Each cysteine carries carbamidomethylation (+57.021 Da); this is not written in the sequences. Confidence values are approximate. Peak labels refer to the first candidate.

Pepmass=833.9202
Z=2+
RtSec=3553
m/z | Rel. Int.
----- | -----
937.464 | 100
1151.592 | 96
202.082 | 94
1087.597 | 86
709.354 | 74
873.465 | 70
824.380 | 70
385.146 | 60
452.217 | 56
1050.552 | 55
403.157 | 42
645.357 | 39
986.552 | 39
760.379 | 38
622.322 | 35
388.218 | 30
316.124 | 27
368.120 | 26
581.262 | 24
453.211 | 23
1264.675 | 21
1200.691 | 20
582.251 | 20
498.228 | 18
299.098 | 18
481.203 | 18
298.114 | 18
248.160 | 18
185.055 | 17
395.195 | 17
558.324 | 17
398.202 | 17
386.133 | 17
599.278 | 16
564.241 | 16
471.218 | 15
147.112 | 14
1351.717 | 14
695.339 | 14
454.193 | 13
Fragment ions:
147.112,y1 +K
248.160,y2 +T
395.195,y3 +M(+15.99)
452.217,y4 +G
622.322,y6 +GI
709.354,y7 +S
824.380,y8 +D
937.464,y9 +I
1050.552,y10 +I
1151.592,y11 +T
1264.675,y12 +L
1351.717,y13 +S
202.082,b2 +SN
316.124,b3 +N
403.157,b4 +S
388.218,y4-CH4SO
558.324,y6-CH4SO
645.357,y7-CH4SO
760.379,y8-CH4SO
873.465,y9-CH4SO
986.552,y10-CH4SO
1087.597,y11-CH4SO
185.055,b2-NH3
298.114,b3-H2O
299.098,b3-NH3
385.146,b4-H2O
386.133,b4-NH3
498.228,b5-H2O
599.278,b6-H2O
Hits:
  SNNSLTIIDSGIGM(+15.99)TK [99%]
PTMs: oxidation on M14
Elemental formula: C68H119N19O27S
Intensity explained: 86%
Cleavages seen: 13 of 15
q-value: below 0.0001
Observed mass: 1665.826 Da
Residues whose order the peaks leave open: S1-N2, G11-I12

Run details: Source organism: Phaeocystis antarctica. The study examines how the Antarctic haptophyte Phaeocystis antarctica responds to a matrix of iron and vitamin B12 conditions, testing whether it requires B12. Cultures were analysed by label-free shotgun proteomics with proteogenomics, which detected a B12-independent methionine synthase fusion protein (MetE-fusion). Enzymatic digestion was performed using trypsin. Spectra from Q Exactive.